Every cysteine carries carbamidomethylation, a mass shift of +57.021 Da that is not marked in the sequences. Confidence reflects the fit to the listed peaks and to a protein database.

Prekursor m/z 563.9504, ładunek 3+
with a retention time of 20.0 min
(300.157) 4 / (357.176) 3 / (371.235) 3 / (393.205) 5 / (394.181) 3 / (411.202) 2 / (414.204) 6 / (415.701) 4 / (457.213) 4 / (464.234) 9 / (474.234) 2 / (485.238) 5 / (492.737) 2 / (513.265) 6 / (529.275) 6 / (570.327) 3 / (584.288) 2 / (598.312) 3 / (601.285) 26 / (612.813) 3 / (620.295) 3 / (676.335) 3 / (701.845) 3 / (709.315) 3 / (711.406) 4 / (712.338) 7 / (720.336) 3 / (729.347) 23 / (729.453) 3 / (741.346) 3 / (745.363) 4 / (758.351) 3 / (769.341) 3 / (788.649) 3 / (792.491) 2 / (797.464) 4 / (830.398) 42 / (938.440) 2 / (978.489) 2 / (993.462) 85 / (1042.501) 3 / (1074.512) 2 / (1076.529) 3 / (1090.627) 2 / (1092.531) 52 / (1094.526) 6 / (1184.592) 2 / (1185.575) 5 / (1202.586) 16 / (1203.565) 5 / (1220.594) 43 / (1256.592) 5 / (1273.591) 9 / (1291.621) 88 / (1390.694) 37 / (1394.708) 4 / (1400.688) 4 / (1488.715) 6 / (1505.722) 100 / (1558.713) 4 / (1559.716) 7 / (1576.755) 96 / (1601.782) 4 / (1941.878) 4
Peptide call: IADVAQVYTQHASMR - near certain, 99%
Formula: C72H116N22O23S
Matched intensity: 80%
Backbone bonds with an ion: 11 of 14
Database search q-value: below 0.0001
Observed mass: 1688.829 Da
Residues the ladder does not order: A12-R15
Marked peaks:
1505.722 y13
1576.755 y14
1291.621 y11
993.462 y8
1092.531 y9
1220.594 y10
830.398 y7
1390.694 y12
601.285 y5
729.347 y6
1202.586 y10-H2O
464.234 y4
1559.716 y14-NH3
1488.715 y13-NH3
1203.565 y10-NH3
300.157 b3
415.701 y7^2
357.176 ADVA internal
1074.512 y9-H2O

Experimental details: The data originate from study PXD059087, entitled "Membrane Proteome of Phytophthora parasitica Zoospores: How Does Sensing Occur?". The material is from Phytophthora nicotianae. Recorded for this sample: material: zoospore flagella membrane fraction; time: zoospore stage; medium: V8 liquid medium, then 2% water agar for 7 days, zoospores released in water; extract: membrane-enriched (Mem-PER), SDS-PAGE gel band in-gel tryptic digest. The peptides result from digestion with trypsin. The mass spectrometer used for acquisition was timsTOF Pro.